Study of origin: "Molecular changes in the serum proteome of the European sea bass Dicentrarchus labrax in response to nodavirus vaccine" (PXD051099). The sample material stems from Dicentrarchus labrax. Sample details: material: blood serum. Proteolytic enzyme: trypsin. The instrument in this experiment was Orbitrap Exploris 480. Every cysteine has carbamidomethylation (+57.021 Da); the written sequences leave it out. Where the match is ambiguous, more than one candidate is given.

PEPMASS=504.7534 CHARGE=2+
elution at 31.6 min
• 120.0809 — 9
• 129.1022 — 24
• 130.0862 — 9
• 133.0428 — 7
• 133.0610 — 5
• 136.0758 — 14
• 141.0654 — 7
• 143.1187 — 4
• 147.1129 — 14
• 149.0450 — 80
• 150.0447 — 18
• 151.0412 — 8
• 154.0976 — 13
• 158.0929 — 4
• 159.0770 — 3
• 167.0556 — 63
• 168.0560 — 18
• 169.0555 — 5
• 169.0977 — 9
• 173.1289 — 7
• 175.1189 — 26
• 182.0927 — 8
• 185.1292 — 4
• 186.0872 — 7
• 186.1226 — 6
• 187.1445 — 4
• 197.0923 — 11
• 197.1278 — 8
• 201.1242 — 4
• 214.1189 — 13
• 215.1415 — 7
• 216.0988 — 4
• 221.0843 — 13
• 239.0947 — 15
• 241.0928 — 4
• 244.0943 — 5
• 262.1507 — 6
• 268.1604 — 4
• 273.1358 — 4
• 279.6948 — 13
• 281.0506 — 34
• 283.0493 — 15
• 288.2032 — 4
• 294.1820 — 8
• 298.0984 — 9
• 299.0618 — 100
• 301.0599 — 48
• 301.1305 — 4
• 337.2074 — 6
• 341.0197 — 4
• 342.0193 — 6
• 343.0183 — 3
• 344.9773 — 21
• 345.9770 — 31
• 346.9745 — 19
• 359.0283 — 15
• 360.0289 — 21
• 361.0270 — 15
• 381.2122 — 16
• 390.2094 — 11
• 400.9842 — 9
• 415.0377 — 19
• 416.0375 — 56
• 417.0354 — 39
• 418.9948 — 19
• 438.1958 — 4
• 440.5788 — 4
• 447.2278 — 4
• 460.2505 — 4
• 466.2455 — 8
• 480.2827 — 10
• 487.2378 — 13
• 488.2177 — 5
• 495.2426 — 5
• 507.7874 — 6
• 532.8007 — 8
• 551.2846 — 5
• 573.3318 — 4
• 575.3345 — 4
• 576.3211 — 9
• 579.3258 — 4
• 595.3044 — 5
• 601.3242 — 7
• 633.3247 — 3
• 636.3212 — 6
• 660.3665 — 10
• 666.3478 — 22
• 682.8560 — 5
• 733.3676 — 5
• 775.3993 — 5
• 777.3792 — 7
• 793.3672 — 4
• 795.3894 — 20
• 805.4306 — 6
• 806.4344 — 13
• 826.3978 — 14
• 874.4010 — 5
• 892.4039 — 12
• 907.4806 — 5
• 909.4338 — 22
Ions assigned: 147.1129 y1 +K, 294.1820 y2 +F, 381.2122 y3 +S, 480.2827 y4 +V, 666.3478 y6 +GE, 795.3894 y7 +E, 909.4338 y8 +N, 214.1189 b2 +VN, 129.1022 y1-H2O, 130.0862 y1-NH3, 777.3792 y7-H2O, 892.4039 y8-NH3, 197.0923 b2-NH3, 186.1226 a2, 120.0809 Imm-F
Call: VNEGEVSFK (prob. 0.90)
Modified residues: none
Molecular formula: C44H69N11O16
Calculated monoisotopic mass: 1007.4924 Da
Mass error: -0.1 ppm
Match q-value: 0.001